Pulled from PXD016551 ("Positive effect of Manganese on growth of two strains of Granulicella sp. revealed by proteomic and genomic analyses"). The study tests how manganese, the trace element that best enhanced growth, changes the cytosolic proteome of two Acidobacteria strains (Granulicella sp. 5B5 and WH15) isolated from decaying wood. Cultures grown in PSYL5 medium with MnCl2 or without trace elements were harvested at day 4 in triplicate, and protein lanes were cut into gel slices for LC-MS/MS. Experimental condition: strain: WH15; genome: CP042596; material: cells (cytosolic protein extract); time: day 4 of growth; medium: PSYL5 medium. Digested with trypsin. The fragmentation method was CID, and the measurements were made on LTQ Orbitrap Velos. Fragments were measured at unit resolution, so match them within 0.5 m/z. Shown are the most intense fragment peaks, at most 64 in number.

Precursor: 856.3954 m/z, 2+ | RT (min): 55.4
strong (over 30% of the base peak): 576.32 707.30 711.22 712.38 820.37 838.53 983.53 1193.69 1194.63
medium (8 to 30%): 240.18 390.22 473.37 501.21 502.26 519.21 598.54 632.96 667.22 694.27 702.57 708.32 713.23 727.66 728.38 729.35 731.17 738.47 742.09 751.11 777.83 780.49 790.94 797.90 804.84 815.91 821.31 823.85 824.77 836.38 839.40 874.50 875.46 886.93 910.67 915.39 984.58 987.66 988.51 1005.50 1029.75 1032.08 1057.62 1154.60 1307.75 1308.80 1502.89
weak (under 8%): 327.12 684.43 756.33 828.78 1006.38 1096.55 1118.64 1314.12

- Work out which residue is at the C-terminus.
  R, that is, arginine.

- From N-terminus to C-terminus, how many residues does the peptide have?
  Residue count: 16.

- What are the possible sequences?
  EGAM[Oxidation]NPIYIMADSGAR [99%]

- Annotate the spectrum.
  240.18: b3-H2O; 390.22: y4; 501.21: b5-H2O; 519.21: b5; 576.32: y6; 707.30: y7; 708.32: y7 M+1; 711.22: b7-H2O; 712.38: b7-NH3; 713.23: b7-NH3 M+1; 729.35: b7; 820.37: y8; 821.31: y8 M+1; 874.50: b8-H2O; 983.53: y9; 984.58: y9 M+1; 1005.50: b9; 1006.38: b9 M+1; 1096.55: y10; 1118.64: b10-H2O; 1193.69: y11; 1194.63: y11 M+1; 1307.75: y12; 1308.80: y12 M+1

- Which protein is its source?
  DNA-directed RNA polymerase subunit beta' (rpoC, A0A7W8E2M8, Granulicella aggregans), residues 717 to 732 (not unique: other genes encoding it, 1).